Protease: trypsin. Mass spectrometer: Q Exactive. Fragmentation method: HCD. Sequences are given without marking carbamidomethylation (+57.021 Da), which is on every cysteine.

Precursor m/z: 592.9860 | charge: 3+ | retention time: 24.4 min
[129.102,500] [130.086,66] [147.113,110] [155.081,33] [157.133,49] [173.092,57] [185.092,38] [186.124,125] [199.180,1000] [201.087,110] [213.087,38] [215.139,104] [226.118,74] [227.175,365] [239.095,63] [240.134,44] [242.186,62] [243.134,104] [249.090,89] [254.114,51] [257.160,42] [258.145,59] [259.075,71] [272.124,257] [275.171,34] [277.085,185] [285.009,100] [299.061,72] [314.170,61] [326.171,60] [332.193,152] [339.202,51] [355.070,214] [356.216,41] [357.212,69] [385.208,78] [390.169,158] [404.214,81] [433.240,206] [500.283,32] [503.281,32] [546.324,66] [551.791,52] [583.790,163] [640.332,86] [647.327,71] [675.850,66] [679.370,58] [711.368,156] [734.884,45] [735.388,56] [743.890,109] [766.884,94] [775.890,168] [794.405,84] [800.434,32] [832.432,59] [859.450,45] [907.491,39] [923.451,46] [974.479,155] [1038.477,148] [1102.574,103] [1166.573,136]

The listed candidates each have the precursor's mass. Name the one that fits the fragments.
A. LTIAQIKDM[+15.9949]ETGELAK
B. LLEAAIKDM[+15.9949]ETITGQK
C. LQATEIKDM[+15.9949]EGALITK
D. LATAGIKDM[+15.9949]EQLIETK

B, which is LLEAAIKDM[+15.9949]ETITGQK. The matched b and y ions number 3 for A, 16 for B, 2 for C and 3 for D.

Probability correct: 0.99
Ions assigned: y1 147.113, y2 275.171, y3 332.193, y4 433.240, y5 546.324, y8 923.451, y9 1038.477, y10 1166.573, y10^2 583.790, y11^2 640.332, y12^2 675.850, y13^2 711.368, y14^2 775.890, y15^2 832.432, b2 227.175, b3 356.216, y1-H2O 129.102, y1-NH3 130.086, y2-H2O 257.160, y2-NH3 258.145, y8-CH4SO 859.450, y9-CH4SO 974.479, y10-CH4SO 1102.574, y10-CH4SO^2 551.791, y13-CH4SO^2 679.370, y14-CH4SO^2 743.890, y14-H2O^2 766.884, y15-CH4SO^2 800.434, a2 199.180, internal EA-CO 173.092, internal EA 201.087, internal TI 215.139, internal IK 242.186, internal LE 243.134, internal EAA-H2O 254.114, internal EAA 272.124, internal LEA 314.170, internal IKD 357.212, internal LEAA 385.208
Apparently also in the isolation window: M[+15.9949]ELFGSVGKAE, 2+, precursor 592.29. Ions: b2 277.085, b3 390.169, y4 404.214, y5 503.281, y8 794.405, y9 907.491